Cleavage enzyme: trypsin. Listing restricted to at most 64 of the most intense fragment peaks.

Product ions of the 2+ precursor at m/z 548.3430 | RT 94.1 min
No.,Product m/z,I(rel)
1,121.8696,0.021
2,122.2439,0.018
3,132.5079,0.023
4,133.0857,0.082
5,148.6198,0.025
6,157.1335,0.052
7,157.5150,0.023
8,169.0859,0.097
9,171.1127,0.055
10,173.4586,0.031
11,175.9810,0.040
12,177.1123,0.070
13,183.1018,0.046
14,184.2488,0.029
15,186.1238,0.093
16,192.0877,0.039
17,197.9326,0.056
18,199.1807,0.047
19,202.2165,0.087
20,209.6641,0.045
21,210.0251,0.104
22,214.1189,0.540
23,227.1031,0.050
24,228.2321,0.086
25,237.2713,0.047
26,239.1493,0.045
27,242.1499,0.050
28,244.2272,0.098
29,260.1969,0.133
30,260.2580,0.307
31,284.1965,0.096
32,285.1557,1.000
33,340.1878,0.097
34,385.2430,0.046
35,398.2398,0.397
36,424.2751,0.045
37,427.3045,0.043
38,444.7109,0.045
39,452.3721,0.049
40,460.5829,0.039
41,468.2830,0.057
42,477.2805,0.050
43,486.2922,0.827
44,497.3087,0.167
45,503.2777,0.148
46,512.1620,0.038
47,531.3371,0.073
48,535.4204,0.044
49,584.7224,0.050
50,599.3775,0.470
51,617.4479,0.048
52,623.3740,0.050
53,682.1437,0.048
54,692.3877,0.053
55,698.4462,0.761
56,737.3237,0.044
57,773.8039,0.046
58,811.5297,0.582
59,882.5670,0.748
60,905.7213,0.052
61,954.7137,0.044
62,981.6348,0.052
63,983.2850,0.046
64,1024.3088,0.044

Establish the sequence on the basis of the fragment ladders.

Precursor: m/z 548.3430; charge: 2+; neutral mass: 1094.671 Da.

y fragments, read from the C-terminus, starting with one water and one proton (19.018):
y2 260.1969: +241.1791 = a mass that would fit K + L/I
y4 486.2922: +226.0953 = a mass that would fit E + P
y5 599.3775: +113.0853 = L/I
y6 698.4462: +99.0687 = V
y7 811.5297: +113.0835 = L/I
y8 882.5670: +71.0373 = A
y9 981.6348: +99.0678 = V
Beyond the last y ion, up to the whole peptide (MH+): 114.04 = perhaps N, or G + G

b ions read from the N-terminal end; the starting point is a proton (1.007):
b2 214.1189: +213.1116 = a mass that would fit G + R, or N + V
b3 285.1557: +71.0368 = A
b4 398.2398: +113.0841 = L/I
b5 497.3087: +99.0689 = V

Together the steps give [114.04 Da]VALVL[226.0953 Da][241.1791 Da], with each open stretch written as its mass. L = Leu or Ile.

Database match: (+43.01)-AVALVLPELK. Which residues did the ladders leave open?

114.04 Da is (+43.01)-A, whose residues add up to 114.043.
226.0953 Da is PE, whose residues add up to 226.095.
241.1791 Da is LK, whose residues add up to 241.179.
The whole peptide comes to 1094.670 Da, against 1094.671 measured.

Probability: 0.90
Matched peaks: {"int VA": 171.1127, "a2": 186.1238, "b2": 214.1189, "int PE": 227.1031, "y2": 260.1969, "int VAL": 284.1965, "b3": 285.1557, "int LPE": 340.1878, "b4": 398.2398, "y4-H2O": 468.2830, "y4": 486.2922, "b5": 497.3087, "y5": 599.3775, "y6": 698.4462, "y7": 811.5297, "y8": 882.5670, "y9": 981.6348}